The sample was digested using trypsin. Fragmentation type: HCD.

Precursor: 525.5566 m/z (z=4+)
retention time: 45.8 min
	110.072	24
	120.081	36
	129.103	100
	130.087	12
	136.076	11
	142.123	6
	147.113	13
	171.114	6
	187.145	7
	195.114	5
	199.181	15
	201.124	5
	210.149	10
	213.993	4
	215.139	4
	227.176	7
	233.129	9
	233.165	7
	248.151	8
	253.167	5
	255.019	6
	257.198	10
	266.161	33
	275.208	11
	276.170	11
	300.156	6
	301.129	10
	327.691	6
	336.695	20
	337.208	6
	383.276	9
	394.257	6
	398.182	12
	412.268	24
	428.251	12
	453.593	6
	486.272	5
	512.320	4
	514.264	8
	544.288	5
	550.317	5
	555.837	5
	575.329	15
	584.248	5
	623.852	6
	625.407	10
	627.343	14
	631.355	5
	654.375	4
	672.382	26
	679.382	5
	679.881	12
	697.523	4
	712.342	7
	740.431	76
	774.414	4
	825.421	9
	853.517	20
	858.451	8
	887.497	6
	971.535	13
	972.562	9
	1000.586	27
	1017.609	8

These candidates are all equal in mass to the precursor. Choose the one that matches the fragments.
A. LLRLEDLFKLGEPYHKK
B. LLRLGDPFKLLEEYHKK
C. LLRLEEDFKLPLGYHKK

Answer: A

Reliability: 99%
Ions assigned: 110.072 immonium H; 120.081 immonium F; 129.103 y1-18; 130.087 y1-17; 136.076 immonium Y; 147.113 y1; 171.114 internal LG; 199.181 a2; 227.176 b2; 257.198 y2-18; 266.161 internal HK; 275.208 y2; 276.170 internal FK; 300.156 internal LGE; 301.129 internal YH; 336.695 y5^2+; 383.276 b3; 394.257 y3-18; 398.182 internal PYH; 412.268 y3; 428.251 internal KLGE; 486.272 y8^2+; 512.320 internal LRLE; 514.264 internal RLED; 550.317 y9^2+; 555.837 b9-18^2+; 575.329 y4; 623.852 y10^2+; 625.407 b5; 672.382 y5; 740.431 b6; 853.517 b7; 858.451 y7; 971.535 y8; 1000.586 b8